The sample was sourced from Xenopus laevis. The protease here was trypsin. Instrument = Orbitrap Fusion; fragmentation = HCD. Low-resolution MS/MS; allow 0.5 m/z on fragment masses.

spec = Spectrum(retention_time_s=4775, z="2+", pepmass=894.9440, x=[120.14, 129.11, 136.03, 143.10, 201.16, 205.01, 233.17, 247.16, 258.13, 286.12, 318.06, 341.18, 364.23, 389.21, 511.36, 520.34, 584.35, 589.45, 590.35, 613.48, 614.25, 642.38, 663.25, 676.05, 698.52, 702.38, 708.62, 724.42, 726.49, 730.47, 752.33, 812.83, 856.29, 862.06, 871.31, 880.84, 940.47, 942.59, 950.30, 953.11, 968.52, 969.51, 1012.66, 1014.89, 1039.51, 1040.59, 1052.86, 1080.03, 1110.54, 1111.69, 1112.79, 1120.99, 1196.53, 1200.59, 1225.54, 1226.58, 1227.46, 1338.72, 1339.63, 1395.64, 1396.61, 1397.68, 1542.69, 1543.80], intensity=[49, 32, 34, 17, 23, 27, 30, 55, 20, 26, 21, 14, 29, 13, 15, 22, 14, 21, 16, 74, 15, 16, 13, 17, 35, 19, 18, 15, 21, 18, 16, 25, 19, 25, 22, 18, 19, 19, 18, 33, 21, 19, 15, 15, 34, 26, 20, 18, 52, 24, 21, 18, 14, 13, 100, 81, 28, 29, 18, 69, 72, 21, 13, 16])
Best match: ILHPQYSEAADLGFLD
P(correct): 99%
Could also be: none
Mods: none
Formula: C82H121N19O26
Precursor error: +0.2 ppm
Explained intensity: 55%
Cleavages seen: 11 of 15
Protein: Ubiquitin-like protein 4A (ubl4a, Q0D261)
Location: 133-148
Neutral mass: 1787.873 Da
Peak assignments:
120.14 → immonium F
136.03 → immonium Y
247.16 → y2+
364.23 → b3+
520.34 → b9++
589.45 → b5+
613.48 → b11++
698.52 → b13++
724.42 → a6+
752.33 → b6+
940.47 → a8+
950.30 → y9+
968.52 → b8+
1039.51 → b9+
1040.59 → b9+ isotope
1110.54 → b10+
1111.69 → b10+ isotope
1200.59 → y11+
1225.54 → b11+
1226.58 → b11+ isotope
1338.72 → b12+
1339.63 → b12+ isotope
1395.64 → b13+
1396.61 → b13+ isotope
1542.69 → b14+